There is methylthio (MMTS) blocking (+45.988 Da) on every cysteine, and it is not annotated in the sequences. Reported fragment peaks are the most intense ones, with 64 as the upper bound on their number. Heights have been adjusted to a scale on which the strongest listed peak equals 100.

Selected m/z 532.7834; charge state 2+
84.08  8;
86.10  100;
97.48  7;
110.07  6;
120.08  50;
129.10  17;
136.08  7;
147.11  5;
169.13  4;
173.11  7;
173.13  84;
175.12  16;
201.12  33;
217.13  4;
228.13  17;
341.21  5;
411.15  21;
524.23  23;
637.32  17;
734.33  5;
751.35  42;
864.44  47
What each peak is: 86.10 = immonium L/I, 173.13 = a2, 175.12 = y1, 201.12 = b2, 228.13 = int IN, 341.21 = int IIN, 411.15 = y3, 524.23 = y4, 637.32 = y5, 734.33 = y6-17, 751.35 = y6, 864.44 = y7
Best candidate: SIINLLSCR (near certain)
Elemental formula: C44H81N13O13S2; Error: +0.4 ppm; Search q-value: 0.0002

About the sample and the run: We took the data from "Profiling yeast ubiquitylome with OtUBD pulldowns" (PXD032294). Material from Saccharomyces cerevisiae was analysed. Sample details: material: whole cell lysate, affinity pulldown eluate; medium: YPD; time: mid-exponential phase. Enzymatic digestion was performed using trypsin. The mass spectrometer was Q Exactive.